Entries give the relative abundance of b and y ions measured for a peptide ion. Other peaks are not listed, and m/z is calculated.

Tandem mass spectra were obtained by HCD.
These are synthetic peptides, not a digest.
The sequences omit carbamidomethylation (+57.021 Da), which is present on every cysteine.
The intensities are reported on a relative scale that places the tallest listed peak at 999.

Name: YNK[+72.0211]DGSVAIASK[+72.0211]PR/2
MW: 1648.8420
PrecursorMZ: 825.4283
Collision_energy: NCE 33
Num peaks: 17
175.119 228 y1
272.172 350 y2
278.114 139 b2
472.288 119 y3
478.230 314 b3
559.320 303 y4
593.257 41 b4
630.357 790 y5
650.278 28 b5
686.875 36 y12^2+
743.441 413 y6
814.478 999 y7
913.547 438 y8
1000.579 211 y9
1057.600 670 y10
1172.627 911 y11
1372.743 219 y12

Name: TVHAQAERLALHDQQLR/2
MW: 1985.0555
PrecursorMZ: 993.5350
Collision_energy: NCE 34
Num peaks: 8
175.119 901 y1
201.123 391 b2
288.203 198 y2
338.182 999 b3
409.219 601 b4
906.479 113 b16^2+
1378.755 172 y11
1442.750 584 b13

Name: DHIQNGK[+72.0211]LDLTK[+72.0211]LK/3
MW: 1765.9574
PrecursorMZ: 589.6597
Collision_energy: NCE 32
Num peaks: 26
127.050 26 b2^2+
147.113 396 y1
253.093 210 b2
260.197 286 y2
304.643 15 b5^2+
333.154 56 b6^2+
366.177 332 b3
433.212 56 b7^2+
460.313 267 y3
494.236 222 b4
547.267 48 b9^2+
551.840 5 y8^2+
561.361 491 y4
608.279 86 b5
665.300 593 b6
674.445 399 y5
701.401 38 y11^2+
789.472 999 y6
826.473 3 y13^2+
865.416 370 b7
902.556 572 y7
978.500 37 b8
1093.527 70 b9
1102.672 23 y8
1159.693 4 y9
1273.736 13 y10

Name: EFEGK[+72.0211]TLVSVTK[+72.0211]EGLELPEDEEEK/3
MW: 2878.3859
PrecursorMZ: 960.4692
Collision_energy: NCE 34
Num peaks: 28
147.113 33 y1
276.155 64 y2
277.118 65 b2
405.198 55 y3
406.161 22 b3
438.185 85 y7^2+
494.727 11 y8^2+
534.241 116 y4
649.268 144 y5
663.298 59 b5
732.385 13 b12^2+
764.346 51 b6
778.310 53 y6
825.417 8 b14^2+
859.404 95 y14^2+
875.363 999 y7
877.430 27 b7
881.959 9 b15^2+
976.499 102 b8
988.447 286 y8
1063.531 25 b9
1117.490 178 y9
1230.574 45 y10
1263.647 20 b11
1287.595 188 y11
1416.638 94 y12
1616.754 9 y13
1717.801 12 y14

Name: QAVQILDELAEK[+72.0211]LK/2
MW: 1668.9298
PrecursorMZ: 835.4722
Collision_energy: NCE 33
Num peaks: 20
147.113 171 y1
200.103 528 b2
260.197 152 y2
299.171 828 b3
427.230 205 b4
460.313 371 y3
540.314 67 b5
589.356 293 y4
660.393 400 y5
771.443 32 y13^2+
773.477 271 y6
897.468 22 b8
902.519 281 y7
1017.546 684 y8
1130.630 999 y9
1210.631 51 b11
1243.714 566 y10
1371.773 295 y11
1470.841 171 y12
1541.879 27 y13